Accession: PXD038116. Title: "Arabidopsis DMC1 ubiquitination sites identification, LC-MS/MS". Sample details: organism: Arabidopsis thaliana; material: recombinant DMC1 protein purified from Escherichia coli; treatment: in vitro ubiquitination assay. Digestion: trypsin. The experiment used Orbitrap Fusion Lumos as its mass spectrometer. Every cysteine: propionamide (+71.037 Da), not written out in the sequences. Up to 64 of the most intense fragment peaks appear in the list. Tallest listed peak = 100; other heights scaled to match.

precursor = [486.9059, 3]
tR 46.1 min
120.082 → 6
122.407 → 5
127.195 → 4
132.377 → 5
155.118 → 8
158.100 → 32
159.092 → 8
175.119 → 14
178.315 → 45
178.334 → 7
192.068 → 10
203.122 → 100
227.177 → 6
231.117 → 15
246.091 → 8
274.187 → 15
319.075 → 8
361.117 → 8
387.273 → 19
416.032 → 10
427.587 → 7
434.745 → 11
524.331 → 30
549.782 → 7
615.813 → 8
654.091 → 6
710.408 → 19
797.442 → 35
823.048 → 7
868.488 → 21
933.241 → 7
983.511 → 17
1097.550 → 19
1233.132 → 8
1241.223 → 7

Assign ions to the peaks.
y1 (175.119), y2 (274.187), y3 (387.273), y4 (524.331), y5 (710.408), y6 (797.442), y7 (868.488), y7^2 (434.745), y8 (983.511), y9 (1097.550), b2 (231.117), a2 (203.122), MN internal (246.091), MND internal (361.117), W immonium (159.092)

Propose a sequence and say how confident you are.
MVMNDASWHLVR
Estimated confidence: confident, 99%
Competing matches: none found